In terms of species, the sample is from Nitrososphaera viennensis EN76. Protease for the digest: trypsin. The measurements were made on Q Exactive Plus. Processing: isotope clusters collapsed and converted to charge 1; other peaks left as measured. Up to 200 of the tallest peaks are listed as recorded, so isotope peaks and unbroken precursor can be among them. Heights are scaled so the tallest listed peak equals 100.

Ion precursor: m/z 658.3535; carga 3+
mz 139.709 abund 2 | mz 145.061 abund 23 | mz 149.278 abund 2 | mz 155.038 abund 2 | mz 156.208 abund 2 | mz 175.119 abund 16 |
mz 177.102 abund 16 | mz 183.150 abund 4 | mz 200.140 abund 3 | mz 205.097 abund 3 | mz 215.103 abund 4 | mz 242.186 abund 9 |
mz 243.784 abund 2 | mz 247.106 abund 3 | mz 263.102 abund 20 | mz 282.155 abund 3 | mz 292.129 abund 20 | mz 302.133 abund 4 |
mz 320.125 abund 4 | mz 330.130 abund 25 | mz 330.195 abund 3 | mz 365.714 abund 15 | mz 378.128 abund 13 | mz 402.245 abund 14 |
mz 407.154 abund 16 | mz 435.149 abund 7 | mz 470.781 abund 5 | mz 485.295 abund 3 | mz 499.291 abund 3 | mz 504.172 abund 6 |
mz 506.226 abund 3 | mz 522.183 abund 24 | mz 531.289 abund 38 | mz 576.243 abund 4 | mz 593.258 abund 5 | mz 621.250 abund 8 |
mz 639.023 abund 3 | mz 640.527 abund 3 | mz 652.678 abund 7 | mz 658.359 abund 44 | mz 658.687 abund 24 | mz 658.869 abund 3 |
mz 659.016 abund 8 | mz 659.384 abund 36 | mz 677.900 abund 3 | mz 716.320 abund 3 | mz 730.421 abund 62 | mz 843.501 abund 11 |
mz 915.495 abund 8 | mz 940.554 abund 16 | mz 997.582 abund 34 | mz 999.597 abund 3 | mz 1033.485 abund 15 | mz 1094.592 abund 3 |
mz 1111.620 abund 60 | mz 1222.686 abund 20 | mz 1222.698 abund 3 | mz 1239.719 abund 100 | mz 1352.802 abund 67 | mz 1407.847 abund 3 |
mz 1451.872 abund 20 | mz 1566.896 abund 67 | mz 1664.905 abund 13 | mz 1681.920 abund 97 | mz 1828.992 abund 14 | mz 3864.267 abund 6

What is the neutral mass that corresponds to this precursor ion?
In daltons, 1972.039, from (m/z − 1.00728) × 3.

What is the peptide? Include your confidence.
SGFDDVIKNGPIAKEQVR
Reliability: near certain

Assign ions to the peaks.
1239.72,y_11
1681.92,y_15
1352.80,y_12
1566.90,y_14
730.42,y_6
1111.62,y_10
531.29,y_4
997.58,y_9
330.13,int(DDV)
522.18,b_5
145.06,b_2
1451.87,y_13
263.10,int(FD)
1222.69,y_11-NH3
292.13,b_3
407.15,b_4
175.12,y_1
940.55,y_8
177.10,int(GF-CO)
1033.49,b_10
365.71,y_6++
1828.99,y_16
402.25,y_3
378.13,int(FDD)
1664.91,y_15-NH3
843.50,y_7
242.19,int(IK)
621.25,b_6
435.15,int(GFDD)
652.68,precursor-NH3+++
504.17,b_5-H2O
593.26,a_6
470.78,y_8++
215.10,int(DV)
320.13,int(GFD)
1094.59,y_10-NH3
330.20,y_5++
716.32,b_7-H2O
200.14,int(AK)
205.10,int(GF)
499.29,y_9++

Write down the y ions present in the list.
y1, y3, y4, y5, y6, y7, y8, y9, y10, y11, y12, y13, y14, y15 and y16.

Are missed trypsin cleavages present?
2, on the C-terminal side of K8 and K14.

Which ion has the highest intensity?
m/z 1239.719 is y_11: the last 11 residues (KNGPIAKEQVR), charge 1+.

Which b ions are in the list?
b2, b3, b4, b5, b6 and b10.